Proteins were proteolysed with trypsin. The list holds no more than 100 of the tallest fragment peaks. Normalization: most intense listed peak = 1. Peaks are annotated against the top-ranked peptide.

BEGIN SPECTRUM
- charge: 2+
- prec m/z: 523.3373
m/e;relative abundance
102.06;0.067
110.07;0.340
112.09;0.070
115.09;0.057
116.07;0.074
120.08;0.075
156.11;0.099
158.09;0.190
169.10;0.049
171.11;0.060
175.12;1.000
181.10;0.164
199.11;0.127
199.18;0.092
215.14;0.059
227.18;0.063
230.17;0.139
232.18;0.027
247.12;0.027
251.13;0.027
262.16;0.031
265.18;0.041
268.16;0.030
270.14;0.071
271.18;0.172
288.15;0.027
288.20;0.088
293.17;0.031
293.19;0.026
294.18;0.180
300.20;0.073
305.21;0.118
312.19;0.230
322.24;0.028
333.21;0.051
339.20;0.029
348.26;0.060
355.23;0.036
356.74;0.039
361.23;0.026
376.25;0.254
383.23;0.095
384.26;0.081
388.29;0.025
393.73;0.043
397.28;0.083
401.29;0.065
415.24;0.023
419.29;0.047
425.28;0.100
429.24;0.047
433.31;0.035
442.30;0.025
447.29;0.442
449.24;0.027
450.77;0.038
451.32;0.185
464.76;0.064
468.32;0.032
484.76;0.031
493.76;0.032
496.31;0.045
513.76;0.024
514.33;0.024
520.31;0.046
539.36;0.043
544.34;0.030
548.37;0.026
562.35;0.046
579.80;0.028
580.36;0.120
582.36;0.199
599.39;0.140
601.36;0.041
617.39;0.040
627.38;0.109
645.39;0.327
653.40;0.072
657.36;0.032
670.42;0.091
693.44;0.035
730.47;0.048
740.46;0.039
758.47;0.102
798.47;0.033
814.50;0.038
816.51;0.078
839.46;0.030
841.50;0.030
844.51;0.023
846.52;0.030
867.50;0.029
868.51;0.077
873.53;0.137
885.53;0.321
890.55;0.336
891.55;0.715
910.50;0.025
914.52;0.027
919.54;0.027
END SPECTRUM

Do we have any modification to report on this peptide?
Yes, the peptide has a TMTpro tag on the N-terminus.

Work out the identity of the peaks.
175.12: y1 +R, 288.20: y2 +L, 401.29: y3 +L, 599.39: y5 +PT, 300.20: y5(2+), 670.42: y6 +A, 376.25: b1 +[TMTpro]-A, 447.29: b2 +A, 544.34: b3 +P, 645.39: b4 +T, 758.47: b5 +L, 158.09: y1-17, 271.18: y2-17, 384.26: y3-17, 582.36: y5-17, 653.40: y6-17, 627.38: b4-18, 740.46: b5-18, 348.26: a1, 419.29: a2, 617.39: a4, 514.33: parent-18(2+), 270.14: APT internal, 294.18: PTL-18 internal, 312.19: PTL internal, 383.23: APTL internal, 425.28: PTLL internal, 112.09: immonium R-17, 305.21: tag ion

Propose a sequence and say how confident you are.
[TMTpro]-AAPTLLR
Confidence: 0.99

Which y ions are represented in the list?
y1, y2, y3, y5 and y6.